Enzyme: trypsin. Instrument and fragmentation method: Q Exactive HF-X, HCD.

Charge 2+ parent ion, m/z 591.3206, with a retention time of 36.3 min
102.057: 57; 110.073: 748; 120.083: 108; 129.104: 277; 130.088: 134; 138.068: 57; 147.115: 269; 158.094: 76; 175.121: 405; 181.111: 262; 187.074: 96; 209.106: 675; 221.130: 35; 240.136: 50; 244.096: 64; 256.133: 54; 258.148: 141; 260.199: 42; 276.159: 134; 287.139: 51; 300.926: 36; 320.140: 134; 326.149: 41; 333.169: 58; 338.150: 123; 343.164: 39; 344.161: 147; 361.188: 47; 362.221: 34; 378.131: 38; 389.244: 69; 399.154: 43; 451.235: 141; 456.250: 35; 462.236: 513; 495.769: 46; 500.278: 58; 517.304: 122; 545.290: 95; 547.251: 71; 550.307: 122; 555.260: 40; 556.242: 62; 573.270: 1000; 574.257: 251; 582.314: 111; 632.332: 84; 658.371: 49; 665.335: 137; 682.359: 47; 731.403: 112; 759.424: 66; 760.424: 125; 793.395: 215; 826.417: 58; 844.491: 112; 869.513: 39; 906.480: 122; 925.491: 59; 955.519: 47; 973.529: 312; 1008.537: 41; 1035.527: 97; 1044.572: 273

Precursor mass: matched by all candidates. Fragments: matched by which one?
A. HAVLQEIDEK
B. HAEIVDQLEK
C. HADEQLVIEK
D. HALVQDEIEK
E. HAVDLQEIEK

Chosen: B (HAEIVDQLEK). Counting the matched b and y ions gives 7 for A, 18 for B, 9 for C, 9 for D and 10 for E.

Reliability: firm
Peak identities: {"147.115": "y1", "276.159": "y2", "389.244": "y3", "517.304": "y4", "632.332": "y5", "731.403": "y6", "844.491": "y7", "973.529": "y8", "1044.572": "y9", "209.106": "b2", "338.150": "b3", "451.235": "b4", "550.307": "b5", "665.335": "b6", "333.169": "b6++", "793.395": "b7", "906.480": "b8", "1035.527": "b9", "129.104": "y1-H2O", "130.088": "y1-NH3", "258.148": "y2-H2O", "500.278": "y4-NH3", "955.519": "y8-H2O", "320.140": "b3-H2O", "181.111": "a2", "582.314": "precursor-H2O++", "244.096": "DQ internal", "343.164": "VDQ internal", "456.250": "IVDQ internal", "102.057": "immonium E", "110.073": "immonium H"}